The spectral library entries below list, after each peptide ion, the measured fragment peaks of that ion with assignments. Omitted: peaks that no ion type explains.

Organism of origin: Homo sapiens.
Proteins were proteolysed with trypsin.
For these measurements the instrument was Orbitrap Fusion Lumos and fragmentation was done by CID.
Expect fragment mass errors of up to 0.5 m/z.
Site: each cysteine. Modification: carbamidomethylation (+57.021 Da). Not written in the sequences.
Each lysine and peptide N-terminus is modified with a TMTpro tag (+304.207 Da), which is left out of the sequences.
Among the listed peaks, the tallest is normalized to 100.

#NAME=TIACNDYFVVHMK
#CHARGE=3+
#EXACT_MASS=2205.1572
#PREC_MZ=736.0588
 Product m/z            I   Annotation
      360.42           37         y3^2
      451.39           86           y1
      481.45           14     b6-H2O^2
      490.73           17         b6^2
      519.30           13           b2
      571.85           52         b7^2
      582.34           73           y2
      590.26           24           b3
      614.63           72         y7^2
      645.16           28         b8^2
      701.41           27       y3-H2O
      719.32           87           y3
      730.30           30 precursor-H2O^3
      812.86          100        b11^2
      818.51           32           y4
      878.48           48        b12^2
      979.44           39           b6
      980.35           21       b6 M+1
     1487.68           26          b10
     1488.70           19      b10 M+1
Match probability: 99%

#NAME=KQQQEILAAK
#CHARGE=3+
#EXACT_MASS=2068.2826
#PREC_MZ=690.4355
 Product m/z            I   Annotation
      369.30            4         b1^2
      451.41           23           y1
      497.50            6         b3^2
      522.42           39           y2
      523.44            4       y2 M+1
      561.41           15         b4^2
      593.42           48           y3
      594.31            5       y3 M+1
      625.96           67         b5^2
      682.50           75         b6^2
      684.65           30 precursor-H2O^3
      706.48           36           y4
      707.55            5       y4 M+1
      739.10          100         b7^2
      774.52           59         b8^2
      810.15           29         b9^2
      819.61           14           y5
      948.61           17           y6
     1076.62            4           y7
Match probability: 99%